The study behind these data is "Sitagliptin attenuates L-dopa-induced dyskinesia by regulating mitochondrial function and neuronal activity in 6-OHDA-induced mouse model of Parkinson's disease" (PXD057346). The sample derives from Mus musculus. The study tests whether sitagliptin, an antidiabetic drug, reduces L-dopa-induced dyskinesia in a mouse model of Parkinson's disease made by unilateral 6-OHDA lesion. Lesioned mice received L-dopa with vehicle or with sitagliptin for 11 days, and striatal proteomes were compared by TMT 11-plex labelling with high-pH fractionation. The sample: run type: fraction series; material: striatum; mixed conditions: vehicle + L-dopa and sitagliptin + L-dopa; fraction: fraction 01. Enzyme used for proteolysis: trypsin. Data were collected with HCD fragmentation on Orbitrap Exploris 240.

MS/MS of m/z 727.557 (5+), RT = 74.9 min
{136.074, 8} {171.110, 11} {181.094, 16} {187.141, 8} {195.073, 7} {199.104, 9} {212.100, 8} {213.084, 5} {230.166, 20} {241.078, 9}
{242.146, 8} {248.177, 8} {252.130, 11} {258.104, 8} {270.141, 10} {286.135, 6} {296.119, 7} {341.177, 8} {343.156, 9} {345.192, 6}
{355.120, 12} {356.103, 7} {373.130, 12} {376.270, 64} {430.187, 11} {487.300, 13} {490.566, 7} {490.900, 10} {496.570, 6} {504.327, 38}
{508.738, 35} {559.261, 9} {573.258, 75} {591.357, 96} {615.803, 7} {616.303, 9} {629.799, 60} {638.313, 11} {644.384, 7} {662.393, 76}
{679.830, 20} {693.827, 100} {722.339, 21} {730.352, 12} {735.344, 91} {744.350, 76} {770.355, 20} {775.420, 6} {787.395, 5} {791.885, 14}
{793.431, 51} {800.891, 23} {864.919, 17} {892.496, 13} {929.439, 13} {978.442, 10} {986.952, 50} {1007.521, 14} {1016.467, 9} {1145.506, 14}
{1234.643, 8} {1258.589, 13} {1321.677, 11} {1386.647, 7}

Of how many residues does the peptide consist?
30 residues in total.

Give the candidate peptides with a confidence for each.
[TMT6plex]-DRPSESDELQTIQEDPTAASGGLDVMASQK[TMT6plex]
Reliability: 0.99
Other possibilities: none

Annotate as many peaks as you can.
171.110 int. GL, 181.094 int. PT-H2O, 199.104 int. PT, 213.084 int. DP, 230.166 intact tag, 242.146 b(2)-H2O 2+, 252.130 int. PTA-H2O, 258.104 int. QE, 270.141 int. PTA, 286.135 int. GLD, 341.177 int. PTAA, 343.156 int. GGLD, 345.192 b(1), 355.120 int. QED-H2O, 373.130 int. QED, 376.270 y(1), 487.300 y(2)-NH3, 504.327 y(2), 508.738 b(7) 2+, 573.258 b(8) 2+, 591.357 y(3), 629.799 b(9) 2+, 644.384 y(4)-H2O, 662.393 y(4), 693.827 b(10) 2+, 735.344 b(11)-H2O 2+, 744.350 b(11) 2+, 775.420 y(5)-H2O, 791.885 b(12)-H2O 2+, 793.431 y(5), 800.891 b(12) 2+, 864.919 b(13) 2+, 892.496 y(6), 929.439 b(14) 2+, 978.442 b(15)-NH3 2+, 986.952 b(15) 2+, 1007.521 y(7), 1016.467 b(7), 1145.506 b(8), 1234.643 y(10), 1258.589 b(9), 1321.677 y(11), 1386.647 b(10)

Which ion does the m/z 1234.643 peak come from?
Identity of m/z 1234.643: y(10) - the last 10 residues (GGLDVMASQK), charge 1+.

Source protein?
Myelin basic protein (Mbp, P04370), residues 109 to 138.

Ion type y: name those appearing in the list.
y1, y2, y3, y4, y5, y6, y7, y10 and y11.

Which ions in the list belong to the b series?
b1, b7, b8, b9, b10, b11, b12, b13, b14 and b15.